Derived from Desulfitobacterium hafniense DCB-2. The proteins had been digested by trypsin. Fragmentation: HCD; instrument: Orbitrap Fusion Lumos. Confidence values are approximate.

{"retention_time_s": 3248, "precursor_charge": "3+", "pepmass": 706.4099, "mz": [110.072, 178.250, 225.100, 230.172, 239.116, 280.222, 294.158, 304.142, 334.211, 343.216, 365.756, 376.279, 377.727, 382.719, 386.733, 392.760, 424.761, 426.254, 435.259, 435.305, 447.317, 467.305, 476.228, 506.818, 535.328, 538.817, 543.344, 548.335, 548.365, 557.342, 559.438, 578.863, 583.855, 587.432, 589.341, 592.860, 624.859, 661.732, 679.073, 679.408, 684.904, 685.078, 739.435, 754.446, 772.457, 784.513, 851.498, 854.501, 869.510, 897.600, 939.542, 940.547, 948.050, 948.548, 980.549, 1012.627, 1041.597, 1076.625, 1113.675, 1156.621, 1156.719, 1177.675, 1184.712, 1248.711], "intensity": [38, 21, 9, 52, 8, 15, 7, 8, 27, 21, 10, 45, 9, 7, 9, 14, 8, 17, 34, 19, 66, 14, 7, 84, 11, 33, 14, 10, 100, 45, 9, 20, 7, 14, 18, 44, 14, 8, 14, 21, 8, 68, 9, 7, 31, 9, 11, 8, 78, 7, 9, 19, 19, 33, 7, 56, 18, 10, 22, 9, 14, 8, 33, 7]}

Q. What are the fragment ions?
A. [(376.279, "y1"), (447.317, "y2"), (548.365, "y3"), (343.216, "y4^2+"), (772.457, "y5"), (386.733, "y5^2+"), (869.510, "y6"), (435.259, "y6^2+"), (940.547, "y7"), (1041.597, "y8"), (1156.621, "y9"), (587.432, "b1"), (424.761, "b3^2+"), (1076.625, "b5"), (538.817, "b5^2+"), (1177.675, "b6"), (589.341, "b6^2+"), (1248.711, "b7"), (624.859, "b7^2+"), (334.211, "y4-H2O^2+"), (754.446, "y5-H2O"), (377.727, "y5-H2O^2+"), (851.498, "y6-H2O"), (426.254, "y6-H2O^2+"), (784.513, "b3-CH4SO"), (897.600, "b4-CH4SO"), (1012.627, "b5-CH4SO"), (1113.675, "b6-CH4SO"), (1184.712, "b7-CH4SO"), (559.438, "a1"), (685.078, "precursor-CH4SO^3+"), (225.100, "int(SH)"), (239.116, "int(HT)"), (110.072, "imm(H)"), (230.172, "tag ion")]

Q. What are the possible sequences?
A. [TMT6plex]-K[TMT6plex]M[Oxidation]NIDTAPSHTAK[TMT6plex]
Estimated probability: 99%

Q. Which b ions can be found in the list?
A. b1, b3, b5, b6 and b7.

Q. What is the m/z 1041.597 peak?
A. The ion y8 accounts for m/z 1041.597: the last 8 residues (TAPSHTAK), charge 1+.